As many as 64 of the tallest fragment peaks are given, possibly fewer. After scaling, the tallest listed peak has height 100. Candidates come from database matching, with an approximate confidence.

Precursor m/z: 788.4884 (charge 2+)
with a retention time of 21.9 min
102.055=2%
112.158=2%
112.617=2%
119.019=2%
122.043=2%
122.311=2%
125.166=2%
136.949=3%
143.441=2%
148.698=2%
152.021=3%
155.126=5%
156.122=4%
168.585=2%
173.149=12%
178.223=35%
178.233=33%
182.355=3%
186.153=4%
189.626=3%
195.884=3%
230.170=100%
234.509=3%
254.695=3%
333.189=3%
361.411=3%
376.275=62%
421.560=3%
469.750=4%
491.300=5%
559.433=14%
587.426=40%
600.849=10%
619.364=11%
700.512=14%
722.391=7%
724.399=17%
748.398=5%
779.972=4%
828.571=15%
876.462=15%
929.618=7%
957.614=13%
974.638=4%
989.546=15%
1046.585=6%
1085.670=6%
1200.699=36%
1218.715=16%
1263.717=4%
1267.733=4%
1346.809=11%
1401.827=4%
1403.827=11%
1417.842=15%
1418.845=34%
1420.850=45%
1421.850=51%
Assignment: (+229.16)-K(+229.16)LQEQDK(+229.16)
Confidence in the match: confident
Modifications: a TMT 6/10/11-plex tag on the N-terminus, a TMT 6/10/11-plex tag on K1 and a TMT 6/10/11-plex tag on K7
Precursor error: +1.4 ppm
What each peak is: [(102.055, "imm. E"), (230.170, "intact tag"), (376.275, "y1"), (491.300, "y2"), (559.433, "a1"), (587.426, "b1"), (600.849, "b6(2+)"), (619.364, "y3"), (700.512, "b2"), (748.398, "y4"), (779.972, "precursor-17(2+)"), (828.571, "b3"), (876.462, "y5"), (929.618, "a4"), (957.614, "b4"), (989.546, "y6"), (1085.670, "b5"), (1200.699, "b6")]

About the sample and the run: Source species: Rattus norvegicus. Digestion was done with trypsin. Precursors were fragmented using HCD; instrument: Q Exactive.